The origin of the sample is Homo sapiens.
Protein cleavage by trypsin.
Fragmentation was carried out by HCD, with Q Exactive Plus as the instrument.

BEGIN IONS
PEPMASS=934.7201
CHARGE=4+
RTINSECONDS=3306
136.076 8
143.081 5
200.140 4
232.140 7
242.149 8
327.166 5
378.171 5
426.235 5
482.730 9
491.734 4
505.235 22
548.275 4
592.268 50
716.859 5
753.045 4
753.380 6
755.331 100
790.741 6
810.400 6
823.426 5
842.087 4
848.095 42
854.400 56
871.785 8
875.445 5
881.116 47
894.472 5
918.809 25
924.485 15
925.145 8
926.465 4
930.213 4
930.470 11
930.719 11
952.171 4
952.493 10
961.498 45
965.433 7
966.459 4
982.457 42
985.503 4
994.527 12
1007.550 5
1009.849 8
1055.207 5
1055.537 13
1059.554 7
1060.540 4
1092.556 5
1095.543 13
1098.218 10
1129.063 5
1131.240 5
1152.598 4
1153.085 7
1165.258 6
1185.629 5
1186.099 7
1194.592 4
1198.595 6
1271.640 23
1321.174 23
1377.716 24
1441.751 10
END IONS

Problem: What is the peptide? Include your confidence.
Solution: AATTVEHLAIQC[Carbamidomethyl]HWSQRPAVIGDVLQVYSGSEGR (confidence 99%)

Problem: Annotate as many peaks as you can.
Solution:
136.08  immonium Y
143.08  b2+
232.14  y2+
242.15  int(IQ)
327.17  b4-H2O+
378.17  y7++
426.24  b5-H2O+
482.73  y9-H2O++
491.73  y9++
505.24  y5+
548.28  y10++
592.27  y6+
716.86  b13++
753.05  b20+++
753.38  b20+++ 13C
755.33  y7+
790.74  b21+++
823.43  b8+
848.10  b23+++
854.40  y8+
881.12  b24+++
894.47  b9+
918.81  b25+++
930.21  precursor-H2O++++
930.47  precursor-NH3++++
930.72  precursor-NH3++++ 13C
961.50  b26+++
965.43  y9-NH3+
982.46  y9+
994.53  b27+++
1007.55  b10+
1055.21  y28+++
1055.54  y28+++ 13C
1059.55  y20++
1095.54  y10+
1098.22  y29+++
1129.06  b20++
1131.24  y30+++
1152.60  y21++
1185.63  b21++
1194.59  y11+
1198.60  y32+++
1271.64  b23++
1321.17  b24++
1377.72  b25++
1441.75  b26++